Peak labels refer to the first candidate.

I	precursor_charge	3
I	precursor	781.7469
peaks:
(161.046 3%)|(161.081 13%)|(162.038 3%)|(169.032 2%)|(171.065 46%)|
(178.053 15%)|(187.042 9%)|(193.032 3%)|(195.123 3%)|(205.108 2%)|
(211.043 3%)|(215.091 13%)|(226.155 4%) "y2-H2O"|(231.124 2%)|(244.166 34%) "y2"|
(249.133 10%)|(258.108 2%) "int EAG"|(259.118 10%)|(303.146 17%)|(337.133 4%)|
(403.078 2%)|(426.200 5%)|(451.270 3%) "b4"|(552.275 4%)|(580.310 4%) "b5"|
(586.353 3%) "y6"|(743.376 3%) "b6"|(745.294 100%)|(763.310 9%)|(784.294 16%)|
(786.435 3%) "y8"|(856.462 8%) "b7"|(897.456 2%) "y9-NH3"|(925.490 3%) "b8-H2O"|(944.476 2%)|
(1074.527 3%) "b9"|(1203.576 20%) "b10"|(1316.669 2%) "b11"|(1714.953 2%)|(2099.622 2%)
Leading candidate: LSLHEYLSMELLQEAGVSVPK [99%]
Matched intensity: 24%; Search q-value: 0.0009; From protein: Succinate--CoA ligase [ADP-forming] subunit beta, mitochondrial (Sucla2, Q9Z2I9); Residues: 53-73; Protein's organism: Mus musculus; Neutral mass: 2342.219 Da; Specificity: one end was not made by the enzyme; Order taken from the database: L1-H4, S8-M9, L12-Q13, E14-A15, G16-V19, P20-K21

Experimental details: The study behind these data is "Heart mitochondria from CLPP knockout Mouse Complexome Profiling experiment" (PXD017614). Biological source: Mus musculus. Digestion protease: trypsin. What were the spectra measured on? Q Exactive. Multiply charged fragments may be listed at their singly charged m/z, since the data were charge-deconvoluted.